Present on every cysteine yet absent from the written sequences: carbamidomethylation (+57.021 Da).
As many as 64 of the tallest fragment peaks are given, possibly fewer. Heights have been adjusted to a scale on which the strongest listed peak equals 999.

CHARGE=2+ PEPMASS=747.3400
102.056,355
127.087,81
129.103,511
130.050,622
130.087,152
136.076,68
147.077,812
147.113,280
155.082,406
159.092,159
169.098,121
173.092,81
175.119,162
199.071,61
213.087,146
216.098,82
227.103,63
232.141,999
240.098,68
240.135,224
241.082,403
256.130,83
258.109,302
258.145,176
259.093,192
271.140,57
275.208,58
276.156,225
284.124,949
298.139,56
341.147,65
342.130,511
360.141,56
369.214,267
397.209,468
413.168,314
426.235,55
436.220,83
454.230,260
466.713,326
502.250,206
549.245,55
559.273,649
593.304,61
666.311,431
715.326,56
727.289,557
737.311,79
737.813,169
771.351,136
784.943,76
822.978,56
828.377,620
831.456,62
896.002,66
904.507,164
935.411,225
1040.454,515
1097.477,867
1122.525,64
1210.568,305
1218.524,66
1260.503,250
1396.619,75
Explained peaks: 102.056 imm E, 127.087 a2, 129.103 y1-18, 130.087 y1-17, 147.113 y1, 155.082 b2, 213.087 internal PD, 227.103 internal PE, 241.082 internal EE-18, 256.130 a3, 258.145 y2-18, 259.093 internal EE, 276.156 y2, 284.124 b3, 369.214 a4, 397.209 b4, 413.168 internal GPEE, 426.235 a5, 436.220 b5-18, 454.230 b5, 502.250 y4, 549.245 y11^2, 559.273 y5, 666.311 b7, 771.351 y7, 828.377 y8, 935.411 b10, 1040.454 y10, 1097.477 y11, 1210.568 y12, 1218.524 b13, 1396.619 y14
Best match: PGELGPDGPDGPEEK
ID confidence: 99%
Elemental formula: C63H96N16O26
Calculated monoisotopic mass: 1492.6682 Da
Share of listed intensity explained: 59%
From protein: U1 small nuclear ribonucleoprotein 70 kDa (SNRNP70, P08621)
Location: 332-346
Measured neutral mass: 1492.665 Da
Residues whose order the peaks leave open: P6-D7, P9-D10, P12-E13

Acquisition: The sample comes from Homo sapiens. The sample: strain: K562; material: nuclear fraction; extract: total protein; method: nanoLC-MS/MS Q Exactive Plus, data-dependent. Note that fragmentation was by HCD.